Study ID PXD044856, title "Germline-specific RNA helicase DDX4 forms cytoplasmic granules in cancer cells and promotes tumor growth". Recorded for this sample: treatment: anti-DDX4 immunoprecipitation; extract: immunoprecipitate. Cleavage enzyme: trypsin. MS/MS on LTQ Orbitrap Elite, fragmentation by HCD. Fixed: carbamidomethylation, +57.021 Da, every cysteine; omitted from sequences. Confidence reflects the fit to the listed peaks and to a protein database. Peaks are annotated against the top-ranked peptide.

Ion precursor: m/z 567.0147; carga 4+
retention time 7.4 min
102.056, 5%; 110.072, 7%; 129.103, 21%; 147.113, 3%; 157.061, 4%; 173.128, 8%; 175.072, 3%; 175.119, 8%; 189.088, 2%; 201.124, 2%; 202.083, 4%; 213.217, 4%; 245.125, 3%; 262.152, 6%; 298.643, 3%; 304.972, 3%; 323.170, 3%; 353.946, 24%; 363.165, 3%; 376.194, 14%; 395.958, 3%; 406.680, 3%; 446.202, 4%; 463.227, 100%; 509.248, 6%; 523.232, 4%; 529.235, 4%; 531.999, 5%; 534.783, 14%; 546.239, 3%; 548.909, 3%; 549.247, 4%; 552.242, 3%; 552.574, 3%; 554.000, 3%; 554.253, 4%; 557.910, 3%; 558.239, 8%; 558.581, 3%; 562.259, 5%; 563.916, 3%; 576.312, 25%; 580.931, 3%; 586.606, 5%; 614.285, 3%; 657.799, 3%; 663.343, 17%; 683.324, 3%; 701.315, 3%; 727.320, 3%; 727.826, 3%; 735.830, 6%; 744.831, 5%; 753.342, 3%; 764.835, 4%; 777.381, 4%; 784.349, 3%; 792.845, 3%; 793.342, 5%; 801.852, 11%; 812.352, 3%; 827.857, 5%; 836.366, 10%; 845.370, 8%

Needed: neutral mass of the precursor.
2264.030 Da, obtained as 4 × (m/z − 1.00728).

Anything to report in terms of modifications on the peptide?
No, none to report.

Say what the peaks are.
175.12 -> y1, 262.15 -> y2, 376.19 -> y3, 463.23 -> y4, 576.31 -> y5, 663.34 -> y6, 777.38 -> y7, 509.25 -> b4, 298.64 -> b5++, 812.35 -> b7, 406.68 -> b7++, 614.29 -> b11++, 657.80 -> b12++, 701.32 -> b13++, 744.83 -> b14++, 801.85 -> b15++, 845.37 -> b16++, 563.92 -> b16+++, 245.13 -> y2-NH3, 446.20 -> y4-NH3, 323.17 -> y6-H2O++, 735.83 -> b14-H2O++, 792.85 -> b15-H2O++, 793.34 -> b15-NH3++, 836.37 -> b16-H2O++, 157.06 -> int SS-H2O, 173.13 -> int SL-CO, 175.07 -> int SS, 201.12 -> int SL, 202.08 -> int SN, 102.06 -> immonium E, 110.07 -> immonium H

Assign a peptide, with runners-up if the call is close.
KENHSSEGTKESSSNSLSNSR [confident, 99%]

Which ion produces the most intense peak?
The ion observed at m/z 463.227 is y4. It represents the last 4 residues (SNSR), charge 1+.

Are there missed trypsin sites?
Yes; the enzyme missed 2, after K1 and K10.

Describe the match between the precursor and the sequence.
The theoretical m/z is 567.0139, which gives an error of +1.4 ppm.

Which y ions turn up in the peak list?
y1, y2, y3, y4, y5, y6 and y7.